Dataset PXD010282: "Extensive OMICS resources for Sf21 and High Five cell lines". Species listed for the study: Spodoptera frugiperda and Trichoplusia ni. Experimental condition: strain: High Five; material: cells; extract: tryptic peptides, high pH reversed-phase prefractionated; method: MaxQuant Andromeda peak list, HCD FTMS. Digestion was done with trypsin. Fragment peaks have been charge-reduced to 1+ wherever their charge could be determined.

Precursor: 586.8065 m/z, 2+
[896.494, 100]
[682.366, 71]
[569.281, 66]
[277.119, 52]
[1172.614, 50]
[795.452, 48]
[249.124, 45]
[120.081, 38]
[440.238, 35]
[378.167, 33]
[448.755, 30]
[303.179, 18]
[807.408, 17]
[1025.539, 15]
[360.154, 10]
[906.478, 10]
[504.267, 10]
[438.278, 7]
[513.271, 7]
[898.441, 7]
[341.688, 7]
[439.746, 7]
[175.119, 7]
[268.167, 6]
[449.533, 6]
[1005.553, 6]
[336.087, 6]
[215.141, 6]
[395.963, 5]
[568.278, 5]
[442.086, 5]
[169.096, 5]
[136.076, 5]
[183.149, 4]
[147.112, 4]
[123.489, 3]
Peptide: FETLIEHGAR (very high, 99%)
PTMs: none | Formula: C52H81N15O16 | Calculated monoisotopic mass: 1171.5986 Da | Error: -0.1 ppm | Bonds covered: 8 of 9 | Neutral mass: 1171.598 Da
Ions assigned: 120.081 (immonium F) | 175.119 (y1) | 215.141 (int TL) | 249.124 (a2) | 277.119 (b2) | 303.179 (y3) | 341.688 (y6^2+) | 360.154 (b3-H2O) | 378.167 (b3) | 439.746 (y8-H2O^2+) | 440.238 (y4) | 448.755 (y8^2+) | 504.267 (y9-H2O^2+) | 513.271 (y9^2+) | 569.281 (y5) | 682.366 (y6) | 795.452 (y7) | 896.494 (y8) | 1025.539 (y9) | 1172.614 (p)